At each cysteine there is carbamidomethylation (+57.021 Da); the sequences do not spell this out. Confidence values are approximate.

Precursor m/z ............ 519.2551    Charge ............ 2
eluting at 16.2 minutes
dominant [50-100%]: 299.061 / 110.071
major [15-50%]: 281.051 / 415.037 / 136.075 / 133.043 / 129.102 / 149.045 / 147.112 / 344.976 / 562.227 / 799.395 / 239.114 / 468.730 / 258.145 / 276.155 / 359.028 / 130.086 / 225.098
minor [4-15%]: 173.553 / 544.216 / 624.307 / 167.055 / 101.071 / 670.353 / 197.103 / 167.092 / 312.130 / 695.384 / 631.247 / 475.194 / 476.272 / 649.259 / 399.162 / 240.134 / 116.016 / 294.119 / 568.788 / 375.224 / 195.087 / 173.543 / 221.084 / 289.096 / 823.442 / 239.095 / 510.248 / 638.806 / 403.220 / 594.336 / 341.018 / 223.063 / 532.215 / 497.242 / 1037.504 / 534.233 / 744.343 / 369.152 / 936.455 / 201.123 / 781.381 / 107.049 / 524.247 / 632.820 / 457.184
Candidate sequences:
#1 THEGHTVEK - 0.99
Monoisotopic mass: 1036.4938 Da
Mass error: +1.8 ppm
Share of listed intensity explained: 29%
Backbone bonds with an ion: 7 of 8
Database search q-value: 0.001
Observed mass: 1036.496 Da
Peptide ends: one end was not made by the enzyme
Residues the ladder does not order: G4-H5
Annotation: 147.112: y1, 276.155: y2, 375.224: y3, 476.272: y4, 670.353: y6, 799.395: y7, 936.455: y8, 468.730: y8 2+, 239.114: b2, 129.102: y1-H2O, 130.086: y1-NH3, 258.145: y2-H2O, 781.381: y7-H2O, 744.343: b7-H2O, 510.248: p-H2O 2+, 1037.504: p, 110.071: immonium H

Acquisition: Organism(s): Mus musculus. Sample conditions: material: macrophage protein extract; treatment: LPS stimulation overnight; dose: 500 ng/ml LPS; extract: immunoprecipitation with biotinylated monoclonal antibody. The digest was prepared with trypsin. Acquired on Orbitrap Fusion Lumos with HCD.